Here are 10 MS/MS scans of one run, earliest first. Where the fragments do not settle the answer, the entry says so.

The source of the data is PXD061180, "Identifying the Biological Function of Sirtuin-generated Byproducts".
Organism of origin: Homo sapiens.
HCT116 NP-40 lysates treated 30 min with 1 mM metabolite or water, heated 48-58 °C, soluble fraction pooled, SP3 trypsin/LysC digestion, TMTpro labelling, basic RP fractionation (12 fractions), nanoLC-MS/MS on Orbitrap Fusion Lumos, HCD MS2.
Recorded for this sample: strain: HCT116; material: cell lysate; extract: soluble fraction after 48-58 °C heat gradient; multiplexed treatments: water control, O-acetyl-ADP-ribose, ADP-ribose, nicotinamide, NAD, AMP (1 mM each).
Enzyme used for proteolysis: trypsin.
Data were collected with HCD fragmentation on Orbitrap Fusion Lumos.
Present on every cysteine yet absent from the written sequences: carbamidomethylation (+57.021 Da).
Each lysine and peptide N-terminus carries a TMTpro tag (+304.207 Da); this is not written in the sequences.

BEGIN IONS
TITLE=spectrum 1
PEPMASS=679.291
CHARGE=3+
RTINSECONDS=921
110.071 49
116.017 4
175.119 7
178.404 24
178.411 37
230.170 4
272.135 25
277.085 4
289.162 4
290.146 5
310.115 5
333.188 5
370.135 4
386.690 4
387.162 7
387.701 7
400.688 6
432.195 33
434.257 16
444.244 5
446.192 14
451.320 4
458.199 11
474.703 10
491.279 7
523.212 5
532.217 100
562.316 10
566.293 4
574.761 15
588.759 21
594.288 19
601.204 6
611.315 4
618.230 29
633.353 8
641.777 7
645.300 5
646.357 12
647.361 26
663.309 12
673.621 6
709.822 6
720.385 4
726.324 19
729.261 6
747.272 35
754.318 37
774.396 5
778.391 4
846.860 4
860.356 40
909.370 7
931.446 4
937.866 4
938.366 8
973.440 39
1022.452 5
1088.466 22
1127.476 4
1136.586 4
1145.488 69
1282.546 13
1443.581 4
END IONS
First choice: ECCHGDLLECADD(-h2o)R (low) or ECCHGDLLECAD(-h2o)DR (very low)
What each peak is, assuming the first:
110.071,imm. H
175.119,y1
272.135,y2
310.115,internal-HGD
370.135,y3-NH3
387.162,y3
434.257,b1
446.192,b4²⁺
458.199,y4
474.703,b5²⁺
523.212,b6-H2O²⁺
532.217,b6²⁺
566.293,a2
588.759,b7²⁺
594.288,b2
601.204,y5-NH3
618.230,y5
641.777,y11²⁺
645.300,b8²⁺
673.621,parent-NH3³⁺
709.822,b9²⁺
726.324,a3
729.261,y6-H2O
747.272,y6
754.318,b3
860.356,y7
973.440,y8
1088.466,y9
1127.476,y10-H2O
1145.488,y10
1282.546,y11

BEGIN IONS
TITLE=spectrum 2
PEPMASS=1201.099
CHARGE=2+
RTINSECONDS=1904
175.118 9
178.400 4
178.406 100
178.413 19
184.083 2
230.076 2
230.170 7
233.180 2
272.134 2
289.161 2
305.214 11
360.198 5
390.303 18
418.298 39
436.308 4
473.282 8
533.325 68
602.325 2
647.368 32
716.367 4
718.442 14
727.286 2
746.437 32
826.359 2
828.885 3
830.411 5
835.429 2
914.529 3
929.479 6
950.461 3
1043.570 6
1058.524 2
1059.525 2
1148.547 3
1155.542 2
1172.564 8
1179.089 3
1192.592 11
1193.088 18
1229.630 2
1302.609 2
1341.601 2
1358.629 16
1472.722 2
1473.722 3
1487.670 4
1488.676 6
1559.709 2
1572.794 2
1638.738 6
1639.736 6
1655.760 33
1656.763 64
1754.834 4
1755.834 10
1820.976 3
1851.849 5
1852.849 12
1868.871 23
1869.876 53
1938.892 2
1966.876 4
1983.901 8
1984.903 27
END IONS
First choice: IN(deam)NVPAEGENEVNNELANR (high)
Explained intensity: 65%; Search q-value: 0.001; Taxon: Homo sapiens
What each peak is:
175.118,y1
230.076,internal-N(deam)N
272.134,y2-NH3
289.161,y2
305.214,tag ion
360.198,y3
390.303,a1
418.298,b1
473.282,y4
533.325,b2
602.325,y5
647.368,b3
716.367,y6
718.442,a4
746.437,b4
830.411,y7
914.529,b6
929.479,y8
1043.570,b7
1058.524,y9
1155.542,y10-NH3
1172.564,y10
1192.592,parent-NH3²⁺
1193.088,parent-NH3²⁺ M+1
1229.630,b9
1341.601,y12-NH3
1358.629,y12
1472.722,b11
1473.722,b11 M+1
1487.670,y13
1488.676,y13 M+1
1638.738,y15-NH3
1639.736,y15-NH3 M+1
1655.760,y15
1656.763,y15 M+1
1754.834,y16
1851.849,y17-NH3
1868.871,y17
1966.876,y18-NH3
1983.901,y18

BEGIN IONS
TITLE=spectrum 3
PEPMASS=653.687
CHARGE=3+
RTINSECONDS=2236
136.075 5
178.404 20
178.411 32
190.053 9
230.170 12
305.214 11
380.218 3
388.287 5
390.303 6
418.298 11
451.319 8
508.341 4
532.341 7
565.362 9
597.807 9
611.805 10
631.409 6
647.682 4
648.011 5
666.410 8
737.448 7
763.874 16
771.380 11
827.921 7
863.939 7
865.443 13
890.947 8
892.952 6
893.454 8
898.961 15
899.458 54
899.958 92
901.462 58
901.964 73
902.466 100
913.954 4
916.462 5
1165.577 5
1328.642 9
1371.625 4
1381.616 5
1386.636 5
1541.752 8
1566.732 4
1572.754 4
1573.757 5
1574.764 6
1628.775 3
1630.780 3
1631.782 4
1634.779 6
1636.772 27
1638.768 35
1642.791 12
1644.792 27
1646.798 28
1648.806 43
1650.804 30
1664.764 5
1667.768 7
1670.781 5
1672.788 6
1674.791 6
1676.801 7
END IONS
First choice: INVYYNEATGGK, carrying a sodium ion in place of a proton (+21.982 Da) at an undetermined site (low)
What each peak is:
136.075,imm. Y
305.214,tag ion
390.303,a1
418.298,b1
451.319,y1
508.341,y2
532.341,b2
565.362,y3
631.409,b3
647.682,parent-H2O³⁺
648.011,parent-NH3³⁺
666.410,y4
737.448,y5
771.380,y11²⁺
1165.577,y8
1328.642,y9
1541.752,y11

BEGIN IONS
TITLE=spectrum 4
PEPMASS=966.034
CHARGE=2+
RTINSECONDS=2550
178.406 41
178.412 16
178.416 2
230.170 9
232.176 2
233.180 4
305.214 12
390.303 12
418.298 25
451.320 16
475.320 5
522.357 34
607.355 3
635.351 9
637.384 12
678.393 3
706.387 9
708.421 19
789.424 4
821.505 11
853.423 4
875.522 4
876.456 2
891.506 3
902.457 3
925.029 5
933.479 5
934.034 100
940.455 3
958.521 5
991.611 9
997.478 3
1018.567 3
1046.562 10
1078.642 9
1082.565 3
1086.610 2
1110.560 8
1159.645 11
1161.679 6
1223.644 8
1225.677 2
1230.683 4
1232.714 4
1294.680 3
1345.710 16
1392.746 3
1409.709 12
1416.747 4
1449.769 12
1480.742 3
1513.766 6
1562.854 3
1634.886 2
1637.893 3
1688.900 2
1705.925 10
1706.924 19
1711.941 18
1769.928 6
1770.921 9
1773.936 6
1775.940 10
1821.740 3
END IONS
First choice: IGCAM(ox)SGLIADAK (high)
Explained intensity: 69%; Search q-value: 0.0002; Taxon: Homo sapiens; Peptide ends: one end was not made by the enzyme
What each peak is:
305.214,tag ion
390.303,a1
418.298,b1
451.320,y1
475.320,b2
522.357,y2
607.355,a3
635.351,b3
637.384,y3
678.393,a4
706.387,b4
708.421,y4
789.424,b5-CH4SO
821.505,y5
853.423,b5
876.456,b6-CH4SO
933.479,b7-CH4SO
934.034,parent-CH4SO²⁺
940.455,b6
991.611,y7
997.478,b7
1046.562,b8-CH4SO
1078.642,y8
1082.565,a8
1110.560,b8
1159.645,b9-CH4SO
1161.679,y9-CH4SO
1223.644,b9
1225.677,y9
1230.683,b10-CH4SO
1232.714,y10-CH4SO
1294.680,b10
1345.710,b11-CH4SO
1392.746,y11-CH4SO
1409.709,b11
1416.747,b12-CH4SO
1449.769,y12-CH4SO
1480.742,b12
1513.766,y12

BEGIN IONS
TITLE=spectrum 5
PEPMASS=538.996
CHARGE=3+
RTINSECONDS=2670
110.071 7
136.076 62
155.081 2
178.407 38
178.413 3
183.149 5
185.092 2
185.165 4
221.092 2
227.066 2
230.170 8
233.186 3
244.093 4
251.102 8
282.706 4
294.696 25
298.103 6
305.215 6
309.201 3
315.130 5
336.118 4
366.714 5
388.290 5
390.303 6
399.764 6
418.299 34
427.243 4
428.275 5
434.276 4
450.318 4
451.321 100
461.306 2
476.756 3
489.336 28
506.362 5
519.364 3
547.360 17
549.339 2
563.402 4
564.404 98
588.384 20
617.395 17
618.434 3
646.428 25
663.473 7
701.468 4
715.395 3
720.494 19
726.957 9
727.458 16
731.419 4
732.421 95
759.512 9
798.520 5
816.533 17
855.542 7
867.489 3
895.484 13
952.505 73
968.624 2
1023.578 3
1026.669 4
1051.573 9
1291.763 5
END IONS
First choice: IAQDYGVLK (high)
Explained intensity: 65%; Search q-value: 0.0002; Taxon: Homo sapiens; Peptide ends: one end was not made by the enzyme
What each peak is:
136.076,imm. Y
221.092,internal-YG
244.093,internal-QD
282.706,y2²⁺
305.215,tag ion
315.130,internal-AQD
336.118,internal-DYG
390.303,a1
418.299,b1
451.321,y1
489.336,b2
564.404,y2
617.395,b3
663.473,y3
715.395,b4-NH3
720.494,y4
732.421,b4
867.489,a5
895.484,b5
952.505,b6
1023.578,a7
1051.573,b7

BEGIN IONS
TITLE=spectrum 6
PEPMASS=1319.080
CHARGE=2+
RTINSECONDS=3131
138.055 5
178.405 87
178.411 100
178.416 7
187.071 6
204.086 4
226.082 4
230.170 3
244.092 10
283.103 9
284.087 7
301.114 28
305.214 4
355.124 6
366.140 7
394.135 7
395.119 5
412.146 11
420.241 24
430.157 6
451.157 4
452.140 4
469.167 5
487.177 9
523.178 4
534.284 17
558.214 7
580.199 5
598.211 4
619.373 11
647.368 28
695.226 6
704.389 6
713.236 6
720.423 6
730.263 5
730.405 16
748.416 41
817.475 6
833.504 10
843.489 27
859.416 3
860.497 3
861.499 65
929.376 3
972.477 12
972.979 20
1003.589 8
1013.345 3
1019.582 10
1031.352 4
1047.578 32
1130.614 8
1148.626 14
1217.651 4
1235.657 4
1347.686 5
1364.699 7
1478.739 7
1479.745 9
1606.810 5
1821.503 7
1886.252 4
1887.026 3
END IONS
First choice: DNLTLWTSENQGDEGDAGEGE(-h2o)N (fairly high)
Explained intensity: 59%; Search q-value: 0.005; Taxon: Homo sapiens
What each peak is:
187.071,internal-EG
226.082,y2-H2O
244.092,y2
283.103,y3-H2O
284.087,y3-NH3
301.114,y3
305.214,tag ion
355.124,internal-GEGE(-h2o)
412.146,y4-H2O
420.241,b1
430.157,y4
469.167,y5-H2O
487.177,y5
534.284,b2
558.214,y6
619.373,a3
647.368,b3
713.236,y8-NH3
720.423,a4
730.263,y8
730.405,b4-H2O
748.416,b4
833.504,a5
843.489,b5-H2O
861.499,b5
1013.345,y11-H2O
1019.582,a6
1031.352,y11
1047.578,b6
1130.614,b7-H2O
1148.626,b7
1217.651,b8-H2O
1235.657,b8
1364.699,b9
1478.739,b10
1479.745,b10 M+1
1606.810,b11

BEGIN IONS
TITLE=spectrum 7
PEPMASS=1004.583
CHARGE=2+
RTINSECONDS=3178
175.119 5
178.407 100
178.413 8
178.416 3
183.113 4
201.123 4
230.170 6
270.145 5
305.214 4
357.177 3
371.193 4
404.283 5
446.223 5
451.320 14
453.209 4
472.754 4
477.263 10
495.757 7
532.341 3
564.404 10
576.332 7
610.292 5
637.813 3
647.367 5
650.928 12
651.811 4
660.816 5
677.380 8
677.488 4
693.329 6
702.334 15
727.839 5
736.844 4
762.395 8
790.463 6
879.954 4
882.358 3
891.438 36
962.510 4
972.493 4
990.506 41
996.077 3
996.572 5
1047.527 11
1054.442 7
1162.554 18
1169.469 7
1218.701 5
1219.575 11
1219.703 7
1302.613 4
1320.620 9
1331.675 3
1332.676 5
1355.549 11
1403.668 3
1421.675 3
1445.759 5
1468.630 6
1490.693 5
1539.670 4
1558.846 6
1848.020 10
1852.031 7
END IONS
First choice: GDVTIT(-h2o)NDGATILK (very low) or GDVTITND(-h2o)GATILK (very low) or GDVTITNDGAT(-h2o)ILK (very low)
What each peak is, assuming the first:
305.214,tag ion
451.320,y1
477.263,b2
564.404,y2
576.332,b3
677.380,b4
677.488,y3
790.463,b5
996.077,parent-NH3²⁺
996.572,parent-NH3²⁺ M+1
1218.701,y9
1219.703,y9 M+1
1331.675,b11
1332.676,b11 M+1

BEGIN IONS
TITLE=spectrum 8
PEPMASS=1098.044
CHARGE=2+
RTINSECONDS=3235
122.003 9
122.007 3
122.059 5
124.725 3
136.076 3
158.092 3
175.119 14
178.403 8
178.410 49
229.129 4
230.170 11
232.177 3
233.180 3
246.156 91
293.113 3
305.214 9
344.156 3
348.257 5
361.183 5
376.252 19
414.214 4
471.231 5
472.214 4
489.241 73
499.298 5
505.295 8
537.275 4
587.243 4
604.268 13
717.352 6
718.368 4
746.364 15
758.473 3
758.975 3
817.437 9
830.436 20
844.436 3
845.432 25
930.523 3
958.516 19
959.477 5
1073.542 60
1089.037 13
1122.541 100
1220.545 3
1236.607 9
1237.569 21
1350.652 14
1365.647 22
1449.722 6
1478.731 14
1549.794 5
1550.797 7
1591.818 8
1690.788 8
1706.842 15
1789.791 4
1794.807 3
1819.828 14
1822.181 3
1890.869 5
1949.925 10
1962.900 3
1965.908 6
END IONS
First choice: AED(-h2o)GSVIDYELIDQDAR (low) or AEDGS(-h2o)VIDYELIDQDAR (very low)
Taxon: Homo sapiens
What each peak is, assuming the first:
136.076,imm. Y
158.092,y1-NH3
175.119,y1
229.129,y2-NH3
246.156,y2
293.113,internal-YE
305.214,tag ion
344.156,y3-NH3
348.257,a1
361.183,y3
376.252,b1
471.231,y4-H2O
472.214,y4-NH3
489.241,y4
505.295,b2
587.243,y5-NH3
604.268,y5
717.352,y6
718.368,a5
746.364,b5
817.437,a6
830.436,y7
845.432,b6
930.523,a7
958.516,b7
959.477,y8
1073.542,b8
1089.037,parent-H2O²⁺
1122.541,y9
1220.545,y10-NH3
1236.607,b9
1237.569,y10
1350.652,y11
1365.647,b10
1449.722,y12
1478.731,b11
1591.818,b12
1690.788,y15
1706.842,b13
1819.828,y16
1949.925,b15

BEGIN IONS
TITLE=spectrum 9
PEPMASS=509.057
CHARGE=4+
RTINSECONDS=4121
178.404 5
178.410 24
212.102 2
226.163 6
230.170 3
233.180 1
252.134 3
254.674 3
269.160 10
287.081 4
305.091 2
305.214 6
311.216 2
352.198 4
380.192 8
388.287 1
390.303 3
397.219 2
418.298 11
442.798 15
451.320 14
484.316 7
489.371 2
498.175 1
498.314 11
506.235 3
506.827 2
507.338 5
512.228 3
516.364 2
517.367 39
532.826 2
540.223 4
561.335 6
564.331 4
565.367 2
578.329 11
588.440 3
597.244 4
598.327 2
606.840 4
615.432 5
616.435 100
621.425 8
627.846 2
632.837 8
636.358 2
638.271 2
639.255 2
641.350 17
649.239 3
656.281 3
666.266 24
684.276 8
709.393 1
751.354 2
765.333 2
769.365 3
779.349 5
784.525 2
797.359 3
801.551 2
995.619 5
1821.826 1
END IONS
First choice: LVVPAT(-h2o)QCGSLIGK (fairly high)
Explained intensity: 51%; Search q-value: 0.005; Taxon: Homo sapiens
What each peak is:
212.102,internal-T(-h2o)Q
226.163,y1²⁺
252.134,internal-PAT(-h2o)
254.674,y2²⁺
287.081,internal-CGS-H2O
305.091,internal-CGS
305.214,tag ion
311.216,y3²⁺
380.192,internal-PAT(-h2o)Q
390.303,a1
418.298,b1
451.320,y1
489.371,a2
517.367,b2
540.223,internal-PAT(-h2o)QC
588.440,a3
597.244,internal-PAT(-h2o)QCG
616.435,b3
621.425,y3
709.393,y11²⁺
784.525,b5
995.619,b7

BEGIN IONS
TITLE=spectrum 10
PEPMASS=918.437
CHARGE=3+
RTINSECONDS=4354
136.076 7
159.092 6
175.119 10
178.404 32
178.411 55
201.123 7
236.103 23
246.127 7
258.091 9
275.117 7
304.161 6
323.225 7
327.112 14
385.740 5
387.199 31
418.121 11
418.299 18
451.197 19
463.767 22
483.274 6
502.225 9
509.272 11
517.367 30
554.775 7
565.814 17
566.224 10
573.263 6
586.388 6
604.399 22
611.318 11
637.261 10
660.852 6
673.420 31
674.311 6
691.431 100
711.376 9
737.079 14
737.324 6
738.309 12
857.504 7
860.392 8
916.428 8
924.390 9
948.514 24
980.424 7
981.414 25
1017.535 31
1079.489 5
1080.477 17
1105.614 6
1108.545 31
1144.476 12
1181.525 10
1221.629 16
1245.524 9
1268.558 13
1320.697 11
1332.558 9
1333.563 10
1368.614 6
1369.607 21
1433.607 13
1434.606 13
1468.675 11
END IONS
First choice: LVSSPCCIVTSTYGWTAN(deam)M(ox)ER (high)
Explained intensity: 66%; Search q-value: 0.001; Taxon: Homo sapiens
What each peak is:
136.076,imm. Y
159.092,imm. W
175.119,y1
201.123,internal-VT
258.091,internal-PC
304.161,y2
387.199,y3-CH4SO
418.121,internal-PCC
418.299,b1
451.197,y3
502.225,y4-CH4SO
517.367,b2
566.224,y4
573.263,y5-CH4SO
586.388,b3-H2O
604.399,b3
637.261,y5
673.420,b4-H2O
674.311,y6-CH4SO
691.431,b4
738.309,y6
860.392,y7-CH4SO
924.390,y7
948.514,b6
981.414,y8
1080.477,y9-CH4SO
1108.545,b7
1144.476,y9
1181.525,y10-CH4SO
1221.629,b8
1245.524,y10
1268.558,y11-CH4SO
1320.697,b9
1332.558,y11
1333.563,y11 M+1
1369.607,y12-CH4SO
1433.607,y12
1434.606,y12 M+1
1468.675,y13-CH4SO